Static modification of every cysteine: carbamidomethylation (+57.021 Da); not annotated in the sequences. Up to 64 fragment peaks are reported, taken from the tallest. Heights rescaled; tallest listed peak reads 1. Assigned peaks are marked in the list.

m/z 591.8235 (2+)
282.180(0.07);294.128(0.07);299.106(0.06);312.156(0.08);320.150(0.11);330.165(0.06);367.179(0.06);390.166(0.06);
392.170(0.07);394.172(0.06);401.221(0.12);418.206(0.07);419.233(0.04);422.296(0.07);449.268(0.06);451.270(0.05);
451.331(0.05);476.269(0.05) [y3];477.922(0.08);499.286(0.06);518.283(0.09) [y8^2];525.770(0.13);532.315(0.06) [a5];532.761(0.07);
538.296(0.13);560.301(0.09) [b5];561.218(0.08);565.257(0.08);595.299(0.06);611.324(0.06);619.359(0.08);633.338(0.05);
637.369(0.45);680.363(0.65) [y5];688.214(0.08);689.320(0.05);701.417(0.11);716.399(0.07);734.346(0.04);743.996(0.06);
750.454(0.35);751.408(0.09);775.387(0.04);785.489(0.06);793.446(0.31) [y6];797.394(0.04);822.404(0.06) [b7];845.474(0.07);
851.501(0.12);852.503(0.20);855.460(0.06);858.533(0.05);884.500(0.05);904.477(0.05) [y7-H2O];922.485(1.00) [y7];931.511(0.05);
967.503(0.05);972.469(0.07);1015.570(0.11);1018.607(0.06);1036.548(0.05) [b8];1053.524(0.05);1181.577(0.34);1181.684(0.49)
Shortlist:
1) FIEIGFDK(+86.04)K (medium)
2) FIEIGFDKK(+86.04) (very low)
The fragments leave the site open.
Source protein: Unconventional myosin-Vb (Myo5b, P21271) | Protein's organism: Mus musculus

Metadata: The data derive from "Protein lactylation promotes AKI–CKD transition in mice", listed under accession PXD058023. Source species: Mus musculus. Sample details: material: kidney. Cleavage enzyme: trypsin. Measurements were performed with timsTOF Pro as the instrument. Processing: isotope clusters collapsed and converted to charge 1; other peaks left as measured.